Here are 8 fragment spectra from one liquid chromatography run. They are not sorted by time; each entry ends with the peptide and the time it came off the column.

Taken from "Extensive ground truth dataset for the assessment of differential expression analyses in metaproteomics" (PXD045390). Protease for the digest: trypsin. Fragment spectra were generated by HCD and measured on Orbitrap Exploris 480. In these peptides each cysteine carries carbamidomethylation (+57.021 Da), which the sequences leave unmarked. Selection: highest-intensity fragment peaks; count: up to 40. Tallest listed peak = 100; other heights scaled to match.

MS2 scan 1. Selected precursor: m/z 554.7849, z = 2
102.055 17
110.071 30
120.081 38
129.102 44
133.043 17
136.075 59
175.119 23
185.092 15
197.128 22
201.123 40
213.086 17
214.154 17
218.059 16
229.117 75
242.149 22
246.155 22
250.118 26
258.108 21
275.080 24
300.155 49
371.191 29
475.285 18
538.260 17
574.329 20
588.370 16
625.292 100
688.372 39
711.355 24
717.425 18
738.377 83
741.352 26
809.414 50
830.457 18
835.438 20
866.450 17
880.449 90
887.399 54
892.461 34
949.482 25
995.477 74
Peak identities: 175.119: y1 +R, 538.260: y4 +EAY, 625.292: y5 +S, 738.377: y6 +L, 809.414: y7 +A, 880.449: y8 +A, 995.477: y9 +D, 229.117: b2 +ID, 300.155: b3 +A, 371.191: b4 +A, 201.123: a2, 258.108: internal DAA, 102.055: immonium E, 136.075: immonium Y
Sequence: IDAALSEAYR
Match probability: 99%
Eluted at 63.4 min

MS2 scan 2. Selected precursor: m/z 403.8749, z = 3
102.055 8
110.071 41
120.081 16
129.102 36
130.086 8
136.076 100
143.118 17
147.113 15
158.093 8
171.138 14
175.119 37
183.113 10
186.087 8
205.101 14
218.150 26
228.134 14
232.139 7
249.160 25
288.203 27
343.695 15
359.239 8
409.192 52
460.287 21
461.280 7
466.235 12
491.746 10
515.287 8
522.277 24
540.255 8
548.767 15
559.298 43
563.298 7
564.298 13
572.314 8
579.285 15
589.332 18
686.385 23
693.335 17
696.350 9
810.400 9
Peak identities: 175.119: y1 +R, 559.298: y4 +PTW, 696.350: y5 +H, 810.400: y6 +N, 491.746: y8++ +AT, 548.767: y9++ +N, 228.134: b2 +IN, 158.093: y1-NH3, 540.255: y9-NH3++, 110.071: immonium H
Sequence: INATNHPTWR
Match probability: 99%
Probably mixed in: RHDIPETLAR, charge 3, m/z 403.22; its peaks: 359.239: y3, 409.192: b3, 460.287: y4, 522.277: b4, 589.332: y5, 686.385: y6
Eluted at 41.9 min

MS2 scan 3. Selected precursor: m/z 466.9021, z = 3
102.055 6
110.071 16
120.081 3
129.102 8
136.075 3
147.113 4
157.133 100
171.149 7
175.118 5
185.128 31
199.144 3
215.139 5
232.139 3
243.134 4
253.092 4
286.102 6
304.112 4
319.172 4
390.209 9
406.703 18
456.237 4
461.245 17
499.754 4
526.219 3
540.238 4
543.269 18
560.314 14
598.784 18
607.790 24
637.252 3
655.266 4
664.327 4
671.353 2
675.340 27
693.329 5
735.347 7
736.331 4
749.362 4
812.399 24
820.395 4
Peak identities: 175.118: y1 +R, 232.139: y2 +G, 319.172: y3 +S, 390.209: y4 +A, 461.245: y5 +A, 560.314: y6 +V, 675.340: y7 +D, 812.399: y8 +H, 406.703: y8++, 456.237: y9++ +V, 499.754: y10++ +S, 543.269: y11++ +S, 607.790: y12++ +E, 664.327: y13++ +L, 185.128: b2 +AL, 598.784: y12-H2O++, 157.133: a2, 215.139: internal LE-CO, 243.134: internal LE, 253.092: internal HD, 286.102: internal ESS-H2O, 304.112: internal ESS, 102.055: immonium E, 110.071: immonium H
Sequence: ALESSVHDVAASGR
Match probability: 99%
Eluted at 44.6 min

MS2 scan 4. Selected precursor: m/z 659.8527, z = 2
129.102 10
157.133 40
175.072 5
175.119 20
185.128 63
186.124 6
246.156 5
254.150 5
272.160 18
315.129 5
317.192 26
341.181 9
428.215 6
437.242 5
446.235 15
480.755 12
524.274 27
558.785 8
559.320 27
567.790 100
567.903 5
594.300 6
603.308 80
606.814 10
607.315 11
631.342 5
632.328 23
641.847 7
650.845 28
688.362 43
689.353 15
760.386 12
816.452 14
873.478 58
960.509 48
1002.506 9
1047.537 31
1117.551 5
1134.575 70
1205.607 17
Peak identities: 175.119: y1 +R, 246.156: y2 +A, 317.192: y3 +A, 446.235: y4 +E, 559.320: y5 +I, 688.362: y6 +E, 816.452: y7 +K, 960.509: y9 +SG, 480.755: y9++, 1047.537: y10 +S, 524.274: y10++, 1134.575: y11 +S, 567.790: y11++, 1205.607: y12 +A, 603.308: y12++, 185.128: b2 +IA, 272.160: b3 +S, 631.342: b7, 760.386: b8 +E, 1002.506: b10 +IE, 1117.551: y11-NH3, 558.785: y11-H2O++, 594.300: y12-H2O++, 254.150: b3-H2O, 341.181: b4-H2O, 428.215: b5-H2O, 157.133: a2, 650.845: prec-H2O++, 175.072: internal SS, 186.124: internal GK
Sequence: IASSSGKEIEAAR
Match probability: 99%
Eluted at 36.2 min

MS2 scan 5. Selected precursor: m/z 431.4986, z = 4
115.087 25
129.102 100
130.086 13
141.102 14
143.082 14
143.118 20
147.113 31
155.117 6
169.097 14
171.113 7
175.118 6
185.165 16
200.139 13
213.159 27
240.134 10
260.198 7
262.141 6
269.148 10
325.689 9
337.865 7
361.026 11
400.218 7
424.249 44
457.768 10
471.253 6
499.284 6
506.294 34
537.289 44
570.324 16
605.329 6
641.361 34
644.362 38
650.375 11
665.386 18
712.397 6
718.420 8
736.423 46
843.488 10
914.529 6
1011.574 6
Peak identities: 147.113: y1 +K, 262.141: y2 +D, 644.362: y6, 843.488: y8 +AK, 914.529: y9 +A, 457.768: y9++, 1011.574: y10 +P, 506.294: y10++, 337.865: y10+++, 143.082: b2 +AA, 570.324: b6, 641.361: b7 +A, 712.397: b8 +A, 129.102: y1-H2O, 130.086: y1-NH3, 115.087: a2, 141.102: internal AP-CO, 143.118: internal AV-CO, 169.097: internal AP, 171.113: internal AV, 200.139: internal KA, 240.134: internal AAP, 400.218: internal KAEA
Sequence: AAVKAEAAPAAKPALTDK
Match probability: 99%
Eluted at 42.1 min

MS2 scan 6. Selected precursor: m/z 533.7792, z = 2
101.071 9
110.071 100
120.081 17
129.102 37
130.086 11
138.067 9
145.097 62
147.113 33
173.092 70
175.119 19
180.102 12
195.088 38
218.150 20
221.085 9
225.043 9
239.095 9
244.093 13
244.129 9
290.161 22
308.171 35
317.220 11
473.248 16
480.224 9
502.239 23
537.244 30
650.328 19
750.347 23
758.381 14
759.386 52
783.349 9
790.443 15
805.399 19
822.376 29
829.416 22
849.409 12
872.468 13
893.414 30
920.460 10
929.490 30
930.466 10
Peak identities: 147.113: y1 +K, 218.150: y2 +A, 317.220: y3 +V, 759.386: y7, 872.468: y8 +L, 929.490: y9 +G, 195.088: b2 +HG, 308.171: b3 +L, 750.347: b7, 849.409: b8 +V, 920.460: b9 +A, 129.102: y1-H2O, 130.086: y1-NH3, 290.161: b3-H2O, 110.071: immonium H
Sequence: HGLPETDVAK
Match probability: 99%
Probably mixed in: TAAGDLGGTM[Oxidation]R, charge 2, m/z 533.25; its peaks: 173.092: b2, 175.119: y1, 244.129: b3, 480.224: y4, 537.244: y5, 650.328: y6, 822.376: y8, 893.414: y9
Eluted at 40.6 min

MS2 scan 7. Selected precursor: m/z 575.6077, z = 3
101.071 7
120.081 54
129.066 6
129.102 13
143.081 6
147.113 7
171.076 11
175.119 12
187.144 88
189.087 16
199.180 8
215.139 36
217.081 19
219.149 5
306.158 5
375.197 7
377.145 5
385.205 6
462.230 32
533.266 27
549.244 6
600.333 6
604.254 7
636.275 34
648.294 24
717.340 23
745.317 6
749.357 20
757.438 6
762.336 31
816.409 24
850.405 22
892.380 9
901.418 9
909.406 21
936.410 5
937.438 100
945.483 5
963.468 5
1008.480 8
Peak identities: 175.119: y1 +R, 375.197: y3 +AE, 462.230: y4 +S, 533.266: y5 +A, 648.294: y6 +D, 762.336: y7 +N, 909.406: y8 +F, 1008.480: y9 +V, 217.081: b2 +TD, 604.254: b6, 717.340: b7 +I, 816.409: b8 +V, 963.468: b9 +F, 745.317: y7-NH3, 892.380: y8-NH3, 189.087: a2, 377.145: internal FND, 120.081: immonium F
Sequence: TDSGKDIVFNDASAER
Match probability: 99%
Probably mixed in: TLSTISNEMR, charge 2, m/z 576.29; its peaks: 215.139: b2, 306.158: y2, 549.244: y4, 636.275: y5, 749.357: y6, 850.405: y7, 937.438: y8
Eluted at 56.4 min

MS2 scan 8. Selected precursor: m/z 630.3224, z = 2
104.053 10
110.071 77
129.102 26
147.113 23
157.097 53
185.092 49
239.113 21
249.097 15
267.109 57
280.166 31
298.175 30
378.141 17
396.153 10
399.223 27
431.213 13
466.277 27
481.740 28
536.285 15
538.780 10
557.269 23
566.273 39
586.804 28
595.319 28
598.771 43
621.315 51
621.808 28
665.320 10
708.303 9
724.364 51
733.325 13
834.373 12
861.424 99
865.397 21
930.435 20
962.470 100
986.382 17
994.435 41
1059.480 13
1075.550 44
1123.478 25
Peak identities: 147.113: y1 +K, 466.277: y3 +YR, 595.319: y4 +E, 724.364: y5 +E, 861.424: y6 +H, 431.213: y6++, 962.470: y7 +T, 481.740: y7++, 1075.550: y8 +L, 586.804: y9++ +P, 185.092: b2 +SP, 298.175: b3 +L, 399.223: b4 +T, 536.285: b5 +H, 665.320: b6 +E, 557.269: b9++ +EYR, 129.102: y1-H2O, 280.166: b3-H2O, 157.097: a2, 621.315: prec-H2O++, 621.808: prec-NH3++, 239.113: internal TH, 249.097: internal HE-H2O, 267.109: internal HE, 378.141: internal HEE-H2O, 396.153: internal HEE, 110.071: immonium H
Sequence: SPLTHEEYRK
Match probability: 99%
Eluted at 34.0 min